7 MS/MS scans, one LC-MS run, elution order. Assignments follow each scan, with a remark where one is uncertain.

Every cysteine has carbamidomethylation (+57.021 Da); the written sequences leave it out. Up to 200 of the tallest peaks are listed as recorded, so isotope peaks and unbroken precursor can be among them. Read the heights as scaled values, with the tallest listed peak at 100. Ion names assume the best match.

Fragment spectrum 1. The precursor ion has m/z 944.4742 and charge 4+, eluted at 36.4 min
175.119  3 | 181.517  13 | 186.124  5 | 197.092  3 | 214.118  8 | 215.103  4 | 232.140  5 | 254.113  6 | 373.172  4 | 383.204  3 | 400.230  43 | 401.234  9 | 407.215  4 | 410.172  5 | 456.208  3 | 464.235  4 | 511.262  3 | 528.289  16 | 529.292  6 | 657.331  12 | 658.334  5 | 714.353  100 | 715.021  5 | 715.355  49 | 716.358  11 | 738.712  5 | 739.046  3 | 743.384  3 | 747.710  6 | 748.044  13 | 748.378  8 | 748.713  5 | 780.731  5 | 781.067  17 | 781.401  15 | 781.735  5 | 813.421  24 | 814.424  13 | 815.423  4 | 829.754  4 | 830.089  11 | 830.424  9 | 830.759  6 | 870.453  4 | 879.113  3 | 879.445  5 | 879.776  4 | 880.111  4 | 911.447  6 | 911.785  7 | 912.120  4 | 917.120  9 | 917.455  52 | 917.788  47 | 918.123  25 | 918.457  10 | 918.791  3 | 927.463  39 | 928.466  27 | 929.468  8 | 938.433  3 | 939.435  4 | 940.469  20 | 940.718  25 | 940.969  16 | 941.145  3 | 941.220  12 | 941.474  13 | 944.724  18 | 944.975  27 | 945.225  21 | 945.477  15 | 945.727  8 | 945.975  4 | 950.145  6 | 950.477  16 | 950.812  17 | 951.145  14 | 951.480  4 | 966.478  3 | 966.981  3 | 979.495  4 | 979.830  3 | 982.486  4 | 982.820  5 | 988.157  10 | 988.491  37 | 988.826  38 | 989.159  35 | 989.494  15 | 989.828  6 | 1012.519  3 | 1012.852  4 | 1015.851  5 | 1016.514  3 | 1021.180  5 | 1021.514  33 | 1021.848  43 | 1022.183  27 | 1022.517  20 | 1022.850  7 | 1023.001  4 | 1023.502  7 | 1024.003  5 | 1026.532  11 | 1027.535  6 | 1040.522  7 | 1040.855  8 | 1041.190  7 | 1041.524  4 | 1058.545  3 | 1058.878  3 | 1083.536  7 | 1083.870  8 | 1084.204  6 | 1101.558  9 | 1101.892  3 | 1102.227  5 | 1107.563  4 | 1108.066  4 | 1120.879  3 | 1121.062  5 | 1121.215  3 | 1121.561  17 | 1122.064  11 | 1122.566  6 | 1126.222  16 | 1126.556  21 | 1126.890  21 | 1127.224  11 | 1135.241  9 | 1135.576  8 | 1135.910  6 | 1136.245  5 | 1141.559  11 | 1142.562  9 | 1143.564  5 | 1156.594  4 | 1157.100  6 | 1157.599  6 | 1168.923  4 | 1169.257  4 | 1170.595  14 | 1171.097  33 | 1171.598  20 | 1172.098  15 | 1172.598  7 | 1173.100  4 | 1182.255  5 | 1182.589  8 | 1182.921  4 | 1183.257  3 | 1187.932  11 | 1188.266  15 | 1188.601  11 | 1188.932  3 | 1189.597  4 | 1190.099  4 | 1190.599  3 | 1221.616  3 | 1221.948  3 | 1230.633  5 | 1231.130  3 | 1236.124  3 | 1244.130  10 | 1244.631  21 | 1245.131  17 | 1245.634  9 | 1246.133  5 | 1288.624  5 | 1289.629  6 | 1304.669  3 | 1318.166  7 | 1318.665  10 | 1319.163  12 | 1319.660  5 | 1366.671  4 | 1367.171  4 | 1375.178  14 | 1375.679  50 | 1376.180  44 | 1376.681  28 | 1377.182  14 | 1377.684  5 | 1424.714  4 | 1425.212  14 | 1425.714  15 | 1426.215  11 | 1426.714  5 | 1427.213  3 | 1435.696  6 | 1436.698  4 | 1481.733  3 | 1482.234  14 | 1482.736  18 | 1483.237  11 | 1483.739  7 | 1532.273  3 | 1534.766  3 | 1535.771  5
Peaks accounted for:
mz,ion
175.119,y1
232.140,y2
400.230,y4
528.289,y5
657.331,y6
714.353,y7
813.421,y8
407.215,y8++
927.463,y9
464.235,y9++
1026.532,y10
1141.559,y11
1288.624,y12
1435.696,y13
1534.766,y14
1304.669,y23++
215.103,b2
373.172,b4
1023.001,b17++
1121.062,b19++
747.710,b19+++
1170.595,b20++
780.731,b20+++
1244.130,b21++
829.754,b21+++
1375.178,b23++
917.120,b23+++
1424.714,b24++
950.145,b24+++
1481.733,b25++
988.157,b25+++
1021.180,b26+++
383.204,y4-NH3
511.262,y5-NH3
197.092,b2-H2O
254.113,b3-H2O
456.208,b5-H2O
1366.671,b23-NH3++
186.124,internal VN-CO
214.118,internal VN
410.172,internal FFD
401.234,y4 isotope
529.292,y5 isotope
658.334,y6 isotope
715.355,y7 isotope
716.358,y7 2nd isotope
748.044,b19+++ isotope
748.378,b19+++ 2nd isotope
748.713,b19+++ 3rd isotope
814.424,y8 isotope
815.423,y8 2nd isotope
830.089,b21+++ isotope
830.424,b21+++ 2nd isotope
830.759,b21+++ 3rd isotope
928.466,y9 isotope
929.468,y9 2nd isotope
950.477,b24+++ isotope
950.812,b24+++ 2nd isotope
951.145,b24+++ 3rd isotope
1023.502,b17++ isotope
1024.003,b17++ 2nd isotope
1027.535,y10 isotope
1142.562,y11 isotope
1143.564,y11 2nd isotope
1171.097,b20++ isotope
1171.598,b20++ 2nd isotope
1172.098,b20++ 3rd isotope
1244.631,b21++ isotope
1245.131,b21++ 2nd isotope
1245.634,b21++ 3rd isotope
1289.629,y12 isotope
1367.171,b23-NH3++ isotope
1436.698,y13 isotope
1535.771,y14 isotope
Proposed sequence: (+42.01)-ATGTTEQWHIRPQRPENPVVFFDVNVGEQPAGR (confident)
Share of listed intensity explained: 38%
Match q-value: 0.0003

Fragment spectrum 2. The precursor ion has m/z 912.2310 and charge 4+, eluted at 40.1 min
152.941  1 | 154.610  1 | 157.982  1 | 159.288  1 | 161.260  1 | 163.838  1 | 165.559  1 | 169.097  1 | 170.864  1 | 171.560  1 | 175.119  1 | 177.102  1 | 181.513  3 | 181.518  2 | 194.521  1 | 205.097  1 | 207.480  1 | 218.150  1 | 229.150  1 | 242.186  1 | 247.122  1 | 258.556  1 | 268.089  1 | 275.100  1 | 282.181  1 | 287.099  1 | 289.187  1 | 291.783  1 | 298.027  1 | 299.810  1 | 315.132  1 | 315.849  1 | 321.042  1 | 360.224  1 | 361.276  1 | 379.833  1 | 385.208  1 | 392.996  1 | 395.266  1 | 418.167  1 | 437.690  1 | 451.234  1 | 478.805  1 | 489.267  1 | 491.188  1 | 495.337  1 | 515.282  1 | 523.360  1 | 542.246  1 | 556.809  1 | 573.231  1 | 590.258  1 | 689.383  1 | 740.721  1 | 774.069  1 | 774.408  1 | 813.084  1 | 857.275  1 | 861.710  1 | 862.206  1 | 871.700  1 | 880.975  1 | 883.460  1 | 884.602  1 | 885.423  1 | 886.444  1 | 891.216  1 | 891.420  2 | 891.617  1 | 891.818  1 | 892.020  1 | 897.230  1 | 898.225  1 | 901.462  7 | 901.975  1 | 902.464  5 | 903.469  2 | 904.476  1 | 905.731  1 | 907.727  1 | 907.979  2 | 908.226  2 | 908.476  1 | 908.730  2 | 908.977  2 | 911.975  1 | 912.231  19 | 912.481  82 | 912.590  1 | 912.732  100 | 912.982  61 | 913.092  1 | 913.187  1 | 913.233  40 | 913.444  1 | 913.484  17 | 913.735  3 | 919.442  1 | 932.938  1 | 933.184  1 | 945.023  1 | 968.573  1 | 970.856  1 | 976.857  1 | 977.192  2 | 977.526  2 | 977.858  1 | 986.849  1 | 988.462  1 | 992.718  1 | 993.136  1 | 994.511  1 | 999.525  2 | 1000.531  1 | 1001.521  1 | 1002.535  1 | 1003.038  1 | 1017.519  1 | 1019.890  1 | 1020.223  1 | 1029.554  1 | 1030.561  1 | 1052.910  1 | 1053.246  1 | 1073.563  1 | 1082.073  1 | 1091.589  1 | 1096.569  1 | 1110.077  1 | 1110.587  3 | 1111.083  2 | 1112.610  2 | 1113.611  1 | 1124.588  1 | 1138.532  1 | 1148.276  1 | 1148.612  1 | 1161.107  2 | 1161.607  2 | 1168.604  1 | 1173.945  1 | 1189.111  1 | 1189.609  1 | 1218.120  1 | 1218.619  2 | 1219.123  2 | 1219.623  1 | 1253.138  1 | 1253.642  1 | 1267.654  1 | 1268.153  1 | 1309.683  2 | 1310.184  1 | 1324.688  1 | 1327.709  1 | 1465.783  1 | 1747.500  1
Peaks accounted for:
mz,ion
218.150,y2
289.187,y3
360.224,y4
489.267,y5
689.383,y7
901.462,y9
451.234,y9++
1029.554,y10
515.282,y10++
880.975,y16++
945.023,y17++
1002.535,y18++
1110.077,y21++
774.069,y22+++
1218.120,y23++
1267.654,y24++
976.857,y28+++
205.097,b2
491.188,b5
590.258,b6
886.444,b9
999.525,b10
1112.610,b11
556.809,b11++
1073.563,b21++
883.460,y9-H2O
573.231,b6-NH3
1309.683,b13-NH3
177.102,a2
907.727,precursor-H2O++++
907.979,precursor-NH3++++
912.231,precursor++++
282.181,internal PAI
287.099,internal NGD
385.208,internal LEAA
395.266,internal PAIL
542.246,internal PDSLE
774.408,y22+++ isotope
902.464,y9 isotope
903.469,y9 2nd isotope
904.476,y9 3rd isotope
908.226,precursor-NH3++++ isotope
908.476,precursor-NH3++++ 2nd isotope
908.730,precursor-NH3++++ 3rd isotope
977.192,y28+++ isotope
977.526,y28+++ 2nd isotope
977.858,y28+++ 3rd isotope
1000.531,b10 isotope
1003.038,y18++ isotope
1030.561,y10 isotope
1113.611,b11 isotope
1218.619,y23++ isotope
1219.123,y23++ 2nd isotope
1219.623,y23++ 3rd isotope
1268.153,y24++ isotope
Proposed sequence: GFNGDVKPAILVDTGSADKFLTEQLKPDSLEAAAK (confident)
Share of listed intensity explained: 19%
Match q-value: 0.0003

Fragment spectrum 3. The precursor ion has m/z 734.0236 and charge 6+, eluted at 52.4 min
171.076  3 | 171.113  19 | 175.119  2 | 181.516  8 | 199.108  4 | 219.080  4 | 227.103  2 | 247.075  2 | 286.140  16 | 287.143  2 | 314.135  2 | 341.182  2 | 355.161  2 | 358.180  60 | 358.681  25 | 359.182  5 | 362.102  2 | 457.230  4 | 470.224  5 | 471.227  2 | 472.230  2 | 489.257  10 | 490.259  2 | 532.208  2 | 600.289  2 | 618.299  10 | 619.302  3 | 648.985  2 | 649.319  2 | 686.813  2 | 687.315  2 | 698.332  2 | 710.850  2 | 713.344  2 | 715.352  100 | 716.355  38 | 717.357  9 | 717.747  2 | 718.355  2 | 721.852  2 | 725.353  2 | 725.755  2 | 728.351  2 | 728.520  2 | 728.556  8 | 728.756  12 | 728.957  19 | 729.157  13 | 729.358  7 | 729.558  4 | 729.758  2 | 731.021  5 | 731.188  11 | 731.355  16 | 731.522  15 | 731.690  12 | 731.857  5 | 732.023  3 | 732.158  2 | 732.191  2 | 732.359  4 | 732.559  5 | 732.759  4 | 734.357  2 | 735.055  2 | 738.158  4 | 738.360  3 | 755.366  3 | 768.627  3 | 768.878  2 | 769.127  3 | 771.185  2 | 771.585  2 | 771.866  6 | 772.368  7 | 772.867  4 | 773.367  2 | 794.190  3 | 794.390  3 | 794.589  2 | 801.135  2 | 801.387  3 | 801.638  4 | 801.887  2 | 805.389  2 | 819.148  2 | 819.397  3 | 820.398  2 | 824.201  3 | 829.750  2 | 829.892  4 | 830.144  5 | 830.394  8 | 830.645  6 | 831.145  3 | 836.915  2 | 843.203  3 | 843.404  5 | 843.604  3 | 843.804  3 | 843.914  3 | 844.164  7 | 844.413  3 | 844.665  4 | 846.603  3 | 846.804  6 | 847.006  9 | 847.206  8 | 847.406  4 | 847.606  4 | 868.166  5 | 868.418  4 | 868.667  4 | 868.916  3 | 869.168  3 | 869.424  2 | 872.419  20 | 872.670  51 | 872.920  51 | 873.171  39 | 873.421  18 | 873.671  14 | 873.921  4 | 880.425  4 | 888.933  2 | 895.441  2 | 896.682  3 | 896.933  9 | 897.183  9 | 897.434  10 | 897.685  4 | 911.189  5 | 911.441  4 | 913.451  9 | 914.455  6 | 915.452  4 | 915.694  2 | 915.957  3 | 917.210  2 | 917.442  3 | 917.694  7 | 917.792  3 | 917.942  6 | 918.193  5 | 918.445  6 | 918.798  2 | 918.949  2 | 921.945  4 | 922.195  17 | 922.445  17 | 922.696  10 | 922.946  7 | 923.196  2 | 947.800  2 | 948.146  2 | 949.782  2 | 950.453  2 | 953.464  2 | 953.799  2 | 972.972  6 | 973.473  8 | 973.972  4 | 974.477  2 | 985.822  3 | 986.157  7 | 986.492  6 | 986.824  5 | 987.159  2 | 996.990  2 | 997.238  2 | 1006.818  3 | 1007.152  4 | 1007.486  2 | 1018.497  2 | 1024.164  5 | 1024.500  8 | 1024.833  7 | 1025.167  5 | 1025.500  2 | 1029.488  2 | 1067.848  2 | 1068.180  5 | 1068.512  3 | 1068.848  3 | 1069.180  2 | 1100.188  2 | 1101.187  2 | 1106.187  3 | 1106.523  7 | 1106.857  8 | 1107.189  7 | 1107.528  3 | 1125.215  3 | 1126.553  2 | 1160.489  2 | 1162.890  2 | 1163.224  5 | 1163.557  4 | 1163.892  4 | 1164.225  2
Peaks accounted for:
mz,ion
175.119,y1
489.257,y3
618.299,y4
715.352,y5
358.180,y5++
913.451,y7
457.230,y7++
171.113,b2
286.140,b3
532.208,b5
771.866,b14++
1162.890,b33+++
600.289,y4-H2O
698.332,y5-NH3
895.441,y7-H2O
847.406,b16-NH3++
731.021,precursor-H2O^6
731.188,precursor-NH3^6
314.135,internal DPT
355.161,internal PEQ
362.102,internal DMD
470.224,internal PTGVD
287.143,b3 isotope
358.681,y5++ isotope
359.182,y5++ 2nd isotope
471.227,internal PTGVD isotope
490.259,y3 isotope
619.302,y4 isotope
716.355,y5 isotope
717.357,y5 2nd isotope
718.355,y5 3rd isotope
731.355,precursor-NH3^6 isotope
731.522,precursor-NH3^6 2nd isotope
731.690,precursor-NH3^6 3rd isotope
772.368,b14++ isotope
772.867,b14++ 2nd isotope
773.367,b14++ 3rd isotope
914.455,y7 isotope
915.452,y7 2nd isotope
1163.224,b33+++ isotope
1163.557,b33+++ 2nd isotope
1163.892,b33+++ 3rd isotope
Proposed sequence: GLDMDGFLEDIKHAPAGSVFLLHACAHNPTGVDPTPEQWR (probable)
Share of listed intensity explained: 36%
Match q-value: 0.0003

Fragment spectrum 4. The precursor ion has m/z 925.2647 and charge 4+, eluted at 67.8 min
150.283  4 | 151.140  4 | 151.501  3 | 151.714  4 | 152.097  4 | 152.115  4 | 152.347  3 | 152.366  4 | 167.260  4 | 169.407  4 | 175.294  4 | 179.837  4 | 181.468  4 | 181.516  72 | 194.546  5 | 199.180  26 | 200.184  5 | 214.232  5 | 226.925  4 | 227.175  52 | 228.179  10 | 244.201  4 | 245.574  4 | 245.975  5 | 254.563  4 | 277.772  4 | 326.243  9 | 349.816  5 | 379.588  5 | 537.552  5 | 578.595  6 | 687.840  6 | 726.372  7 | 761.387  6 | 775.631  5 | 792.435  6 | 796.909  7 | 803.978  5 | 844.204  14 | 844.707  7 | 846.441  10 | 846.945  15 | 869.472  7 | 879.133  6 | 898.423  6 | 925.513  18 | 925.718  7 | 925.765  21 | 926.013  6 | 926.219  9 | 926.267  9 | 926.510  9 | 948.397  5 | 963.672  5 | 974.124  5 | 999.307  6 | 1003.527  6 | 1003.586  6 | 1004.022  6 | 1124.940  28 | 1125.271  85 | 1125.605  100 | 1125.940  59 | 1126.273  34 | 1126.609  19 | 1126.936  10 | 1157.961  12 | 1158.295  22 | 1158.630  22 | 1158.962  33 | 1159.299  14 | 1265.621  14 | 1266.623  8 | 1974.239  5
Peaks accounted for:
mz,ion
1265.621,y12
761.387,y15++
796.909,y16++
846.441,y17++
1003.527,y20++
1124.940,y32+++
1157.961,y33+++
227.175,b2
326.243,b3
199.180,a2
200.184,a2 isotope
228.179,b2 isotope
846.945,y17++ isotope
1004.022,y20++ isotope
1125.271,y32+++ isotope
1125.605,y32+++ 2nd isotope
1125.940,y32+++ 3rd isotope
1158.295,y33+++ isotope
1158.630,y33+++ 2nd isotope
1158.962,y33+++ 3rd isotope
1266.623,y12 isotope
Proposed sequence: ILVPTVDVVRSTWLLNTVVAAGKPCLFVGESGTAK (possible)

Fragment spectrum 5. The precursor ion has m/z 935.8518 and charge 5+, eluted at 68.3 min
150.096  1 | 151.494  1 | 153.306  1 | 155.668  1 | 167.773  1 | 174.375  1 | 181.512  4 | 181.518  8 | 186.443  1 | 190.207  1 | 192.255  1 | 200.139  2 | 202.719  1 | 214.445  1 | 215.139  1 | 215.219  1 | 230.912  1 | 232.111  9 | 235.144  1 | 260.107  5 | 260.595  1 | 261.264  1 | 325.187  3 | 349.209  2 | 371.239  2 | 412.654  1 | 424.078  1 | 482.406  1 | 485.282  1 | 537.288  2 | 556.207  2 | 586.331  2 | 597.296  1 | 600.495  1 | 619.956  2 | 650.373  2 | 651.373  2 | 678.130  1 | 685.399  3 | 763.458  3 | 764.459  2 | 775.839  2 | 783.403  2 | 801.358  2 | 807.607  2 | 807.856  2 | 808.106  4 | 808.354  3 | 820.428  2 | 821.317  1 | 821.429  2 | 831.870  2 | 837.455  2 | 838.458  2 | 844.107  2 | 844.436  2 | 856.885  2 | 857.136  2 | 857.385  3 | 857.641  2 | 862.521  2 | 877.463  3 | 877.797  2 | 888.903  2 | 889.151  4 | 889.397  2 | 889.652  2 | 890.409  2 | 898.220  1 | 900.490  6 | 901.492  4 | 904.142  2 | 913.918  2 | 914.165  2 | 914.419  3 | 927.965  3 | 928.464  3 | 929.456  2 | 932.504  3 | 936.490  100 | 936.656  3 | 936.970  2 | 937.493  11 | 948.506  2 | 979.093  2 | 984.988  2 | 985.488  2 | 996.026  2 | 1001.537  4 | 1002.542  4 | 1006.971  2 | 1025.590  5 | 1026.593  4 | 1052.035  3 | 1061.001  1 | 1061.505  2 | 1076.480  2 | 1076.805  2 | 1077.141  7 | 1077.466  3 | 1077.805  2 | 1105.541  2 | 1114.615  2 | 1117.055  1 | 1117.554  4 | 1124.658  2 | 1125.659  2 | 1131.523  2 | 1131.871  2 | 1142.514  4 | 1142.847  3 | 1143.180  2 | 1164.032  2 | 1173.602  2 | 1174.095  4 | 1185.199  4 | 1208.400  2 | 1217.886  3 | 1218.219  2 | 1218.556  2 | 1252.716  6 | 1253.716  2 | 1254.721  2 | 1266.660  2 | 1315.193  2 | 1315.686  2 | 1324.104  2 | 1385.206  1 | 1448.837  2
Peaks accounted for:
mz,ion
349.209,y3
537.288,y5
650.373,y6
763.458,y7
862.521,y8
1025.590,y9
1124.658,y10
1252.716,y11
1448.837,y13
260.107,b2
1076.480,b26+++
232.111,a2
764.459,y7 isotope
1026.593,y9 isotope
1076.805,b26+++ isotope
1077.141,b26+++ 2nd isotope
1125.659,y10 isotope
1253.716,y11 isotope
1254.721,y11 2nd isotope
Proposed sequence: CVYCFTAVNEHFTFARPDYMHASFFQPVQVYVLLTSTTK (probable)
Share of listed intensity explained: 15%
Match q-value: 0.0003

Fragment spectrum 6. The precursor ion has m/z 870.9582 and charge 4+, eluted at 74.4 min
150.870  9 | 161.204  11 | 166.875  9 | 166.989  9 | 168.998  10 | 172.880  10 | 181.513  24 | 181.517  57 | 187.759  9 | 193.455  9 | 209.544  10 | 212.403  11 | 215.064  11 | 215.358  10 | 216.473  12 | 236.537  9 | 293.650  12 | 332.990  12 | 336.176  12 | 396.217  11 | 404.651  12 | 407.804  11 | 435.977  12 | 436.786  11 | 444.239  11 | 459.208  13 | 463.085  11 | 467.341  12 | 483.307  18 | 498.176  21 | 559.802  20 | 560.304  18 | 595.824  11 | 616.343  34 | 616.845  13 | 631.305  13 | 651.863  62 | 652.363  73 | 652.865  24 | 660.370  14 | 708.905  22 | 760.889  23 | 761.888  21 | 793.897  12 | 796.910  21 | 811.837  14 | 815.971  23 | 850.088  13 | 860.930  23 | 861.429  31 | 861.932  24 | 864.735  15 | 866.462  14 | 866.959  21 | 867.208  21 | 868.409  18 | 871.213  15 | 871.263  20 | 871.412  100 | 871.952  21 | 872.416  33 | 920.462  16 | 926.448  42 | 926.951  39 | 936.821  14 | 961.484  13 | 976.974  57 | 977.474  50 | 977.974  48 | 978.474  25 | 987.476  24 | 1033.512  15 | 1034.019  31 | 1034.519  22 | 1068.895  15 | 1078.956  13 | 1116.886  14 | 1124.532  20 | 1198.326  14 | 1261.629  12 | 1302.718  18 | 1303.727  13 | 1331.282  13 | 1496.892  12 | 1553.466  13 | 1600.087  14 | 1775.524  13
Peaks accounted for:
mz,ion
660.370,y5
987.476,y8
1124.532,y9
760.889,y13++
860.930,y15++
926.448,y16++
976.974,y17++
1033.512,y18++
559.802,b10++
616.343,b11++
1302.718,b12
651.863,b12++
866.462,precursor-H2O++++
560.304,b10++ isotope
616.845,b11++ isotope
652.363,b12++ isotope
652.865,b12++ 2nd isotope
861.429,y15++ isotope
861.932,y15++ 2nd isotope
926.951,y16++ isotope
977.474,y17++ isotope
977.974,y17++ 2nd isotope
978.474,y17++ 3rd isotope
1034.019,y18++ isotope
1034.519,y18++ 2nd isotope
1303.727,b12 isotope
Proposed sequence: DVIQNHLAQVLALLTMEAPVSLHPDDIRDEK (probable)
Share of listed intensity explained: 44%
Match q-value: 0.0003

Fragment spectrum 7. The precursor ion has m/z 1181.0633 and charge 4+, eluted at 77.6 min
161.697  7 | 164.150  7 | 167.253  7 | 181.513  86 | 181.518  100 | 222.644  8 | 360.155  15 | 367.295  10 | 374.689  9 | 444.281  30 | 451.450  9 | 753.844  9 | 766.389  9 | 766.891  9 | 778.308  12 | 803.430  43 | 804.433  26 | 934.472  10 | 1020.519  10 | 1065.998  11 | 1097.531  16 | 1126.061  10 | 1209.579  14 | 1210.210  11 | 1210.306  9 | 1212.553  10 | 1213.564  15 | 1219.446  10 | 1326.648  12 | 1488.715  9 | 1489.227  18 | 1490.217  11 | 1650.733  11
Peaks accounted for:
mz,ion
444.281,y4
222.644,y4++
803.430,y7
934.472,y8
1097.531,y9
1212.553,y10
1488.715,b26++
360.155,internal PFD
804.433,y7 isotope
1489.227,b26++ isotope
Proposed sequence: WHEPPRDALDTLVLTCETQDLSALDVYEQIDYMPFDPTVK (possible)

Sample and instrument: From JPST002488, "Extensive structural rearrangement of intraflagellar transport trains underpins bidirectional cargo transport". Source species: Chlamydomonas reinhardtii. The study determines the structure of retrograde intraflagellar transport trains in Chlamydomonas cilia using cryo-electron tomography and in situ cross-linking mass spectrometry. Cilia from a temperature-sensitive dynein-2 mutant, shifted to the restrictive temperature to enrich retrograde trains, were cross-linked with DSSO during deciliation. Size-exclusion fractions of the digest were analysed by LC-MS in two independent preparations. Sample details: strain: CC-4422 (dhc1b-3, mt+); genotype: dhc1b-3 temperature-sensitive dynein-2 heavy chain mutant; material: cilia; treatment: 34 °C for 10 hours, in situ DSSO cross-linking; medium: Tris-acetate-phosphate (TAP); extract: DSSO cross-linked peptides, size exclusion chromatography fraction; fraction: SEC B2. The digest was prepared with trypsin. Recorded on Orbitrap Eclipse.